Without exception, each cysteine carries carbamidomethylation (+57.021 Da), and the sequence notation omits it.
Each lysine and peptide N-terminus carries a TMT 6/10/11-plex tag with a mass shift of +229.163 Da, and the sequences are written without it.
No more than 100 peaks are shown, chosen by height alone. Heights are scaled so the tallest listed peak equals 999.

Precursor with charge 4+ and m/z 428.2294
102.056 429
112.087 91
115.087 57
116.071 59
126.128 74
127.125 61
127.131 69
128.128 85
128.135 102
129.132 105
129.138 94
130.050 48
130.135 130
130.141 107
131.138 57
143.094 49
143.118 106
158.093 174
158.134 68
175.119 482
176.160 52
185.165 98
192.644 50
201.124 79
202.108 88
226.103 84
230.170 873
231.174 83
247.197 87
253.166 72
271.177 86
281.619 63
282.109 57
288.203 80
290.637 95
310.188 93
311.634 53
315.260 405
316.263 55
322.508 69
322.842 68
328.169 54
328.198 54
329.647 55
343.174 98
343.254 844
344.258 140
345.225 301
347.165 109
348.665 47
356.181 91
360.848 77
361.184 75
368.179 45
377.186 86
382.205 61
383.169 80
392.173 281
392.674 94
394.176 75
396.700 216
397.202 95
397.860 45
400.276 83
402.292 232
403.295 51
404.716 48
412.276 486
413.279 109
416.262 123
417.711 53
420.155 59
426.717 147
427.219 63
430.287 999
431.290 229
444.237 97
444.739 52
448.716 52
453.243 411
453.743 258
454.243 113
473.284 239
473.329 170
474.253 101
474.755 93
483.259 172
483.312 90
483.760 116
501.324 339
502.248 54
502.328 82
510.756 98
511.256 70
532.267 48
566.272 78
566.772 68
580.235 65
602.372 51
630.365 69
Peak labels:
102.06 imm E
112.09 imm R-17
126.13 reporter
127.13 reporter
127.13 reporter
128.13 reporter
128.14 reporter
129.13 reporter
129.14 reporter
130.14 reporter
130.14 reporter
131.14 reporter
158.09 y1-17
175.12 y1
230.17 whole tag
231.17 whole tag 13C
271.18 y2-17
288.20 y2
311.63 y6-18^2+
315.26 a1
316.26 a1 13C
328.20 y3-17
343.25 b1
344.26 b1 13C
345.23 y3
368.18 y7-18^2+
377.19 y7^2+
402.29 a2
403.30 a2 13C
412.28 b2-18
413.28 b2-18 13C
416.26 y4
417.71 y8-18^2+
430.29 b2
431.29 b2 13C
473.28 y5
473.33 a3
474.25 y9-18^2+
474.76 y9-18^2+ 13C
483.26 y9^2+
483.31 b3-18
483.76 y9^2+ 13C
501.32 b3
502.33 b3 13C
602.37 a4
630.37 b4
Match: LSAEDLVLEGAGLR + a calcium ion in place of two protons (+37.947 Da) (site open) 0.90
Taxon: Mus musculus

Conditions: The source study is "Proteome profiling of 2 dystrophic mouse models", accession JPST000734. Species: Mus musculus. Sample details: strain: C57BL/6 background; material: tibialis anterior muscle; health: mixed: healthy and Duchenne muscular dystrophy models; time: 80 weeks of age; multiplexed genotypes: wild type, mdx, mdx52 (3 mice each); fraction: IEF fraction 24. Digestion protease: trypsin. The peptide ions were fragmented by HCD; the mass spectrometer was Q Exactive.